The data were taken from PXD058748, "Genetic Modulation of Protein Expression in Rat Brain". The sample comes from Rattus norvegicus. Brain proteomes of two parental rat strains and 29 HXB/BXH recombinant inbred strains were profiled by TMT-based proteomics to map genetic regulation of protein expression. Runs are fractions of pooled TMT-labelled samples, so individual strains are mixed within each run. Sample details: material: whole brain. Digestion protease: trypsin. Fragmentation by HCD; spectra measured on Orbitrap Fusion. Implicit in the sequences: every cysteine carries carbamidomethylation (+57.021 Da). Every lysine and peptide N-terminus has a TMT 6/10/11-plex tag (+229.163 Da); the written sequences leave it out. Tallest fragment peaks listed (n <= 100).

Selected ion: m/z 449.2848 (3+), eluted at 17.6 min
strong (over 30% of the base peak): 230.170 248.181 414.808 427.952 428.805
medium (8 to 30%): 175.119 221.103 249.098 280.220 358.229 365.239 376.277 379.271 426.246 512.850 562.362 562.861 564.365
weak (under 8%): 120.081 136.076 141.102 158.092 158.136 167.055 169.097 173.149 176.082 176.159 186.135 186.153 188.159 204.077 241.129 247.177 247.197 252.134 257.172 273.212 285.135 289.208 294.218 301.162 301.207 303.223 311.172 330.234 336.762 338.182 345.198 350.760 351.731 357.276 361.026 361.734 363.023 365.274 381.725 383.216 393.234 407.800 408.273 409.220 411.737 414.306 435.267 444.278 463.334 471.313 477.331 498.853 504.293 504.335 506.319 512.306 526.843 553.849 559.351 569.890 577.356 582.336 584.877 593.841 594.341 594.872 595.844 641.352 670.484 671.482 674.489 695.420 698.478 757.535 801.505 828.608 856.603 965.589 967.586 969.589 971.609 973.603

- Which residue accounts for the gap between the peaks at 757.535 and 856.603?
  A residue mass of 99.068, that of valine (V), matches the observed gap of 99.068.

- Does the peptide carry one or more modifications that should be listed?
  Yes, report oxidation on M7.

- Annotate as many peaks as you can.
  - 158.09: y1-NH3+
- 175.12: y1+
- 230.17: cleaved tag
- 294.22: b1++
- 350.76: b2++
- 379.27: b3++
- 426.25: y4-CH4SO+
- 427.95: parent-CH4SO+++
- 428.81: b4++
- 477.33: b5++
- 504.34: b6-NH3++
- 512.85: b6++
- 582.34: y6-CH4SO+
- 695.42: y7-CH4SO+
- 757.54: b3+
- 828.61: a4+
- 856.60: b4+

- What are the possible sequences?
  KLGVPAM[Oxidation]R
Confidence in the match: almost certain

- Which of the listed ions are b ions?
  b1, b2, b3, b4, b5 and b6.